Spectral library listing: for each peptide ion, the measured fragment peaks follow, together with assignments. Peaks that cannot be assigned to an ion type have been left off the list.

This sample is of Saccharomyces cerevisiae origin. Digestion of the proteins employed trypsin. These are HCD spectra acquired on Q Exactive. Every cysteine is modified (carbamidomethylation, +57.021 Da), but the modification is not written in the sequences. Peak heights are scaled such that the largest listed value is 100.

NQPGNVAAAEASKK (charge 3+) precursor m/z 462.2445
129.102 94 y1-H2O
130.086 30 y1-NH3
147.112 35 y1
226.082 69 b2-NH3
243.108 48 b2
269.124 98 internal PGN
272.658 11 y5-H2O²⁺
275.207 16 y2
285.156 9 internal NVA
362.238 16 y3
368.192 49 internal PGNV
415.265 9 y4-H2O
433.276 35 y4
439.231 12 internal PGNVA
511.224 9 b5
562.319 30 y5
571.809 64 y12²⁺
572.312 66 y12²⁺+i
610.289 12 b6
633.354 53 y6
704.393 97 y7
775.428 100 y8
1045.562 28 y11
Confidence in the match: high